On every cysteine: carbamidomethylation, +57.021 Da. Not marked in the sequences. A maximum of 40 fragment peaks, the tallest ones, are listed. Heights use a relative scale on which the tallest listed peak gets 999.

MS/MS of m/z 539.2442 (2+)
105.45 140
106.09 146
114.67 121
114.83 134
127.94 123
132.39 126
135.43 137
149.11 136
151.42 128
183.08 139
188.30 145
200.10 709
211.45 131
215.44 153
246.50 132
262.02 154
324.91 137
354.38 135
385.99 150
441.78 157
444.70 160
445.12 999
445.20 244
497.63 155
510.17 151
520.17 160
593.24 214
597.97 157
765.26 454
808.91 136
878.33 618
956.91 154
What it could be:
#1 AQLGDERSDS | very high, 99%
Mods: none
Mass error: +0.4 ppm
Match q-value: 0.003
Precursor neutral mass: 1076.474 Da
Order not shown by the fragments: A1-Q2, G4-D5, E6-D9
Fragment matches: 106.09 (y1), 593.24 (y5), 765.26 (y7), 878.33 (y8), 200.10 (b2), 183.08 (b2-NH3)

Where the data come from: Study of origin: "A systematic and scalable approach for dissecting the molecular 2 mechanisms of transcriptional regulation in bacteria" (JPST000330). The sample was obtained from Escherichia coli. SILAC-labelled E. coli lysates were enriched for proteins binding immobilised promoter DNA versus scrambled DNA, digested and analysed by LC-MS/MS on an LTQ Orbitrap Elite. Enzymatic digestion was performed using trypsin. Fragmentation by HCD; spectra measured on LTQ Orbitrap Elite. Fragment tolerance: 0.5 m/z.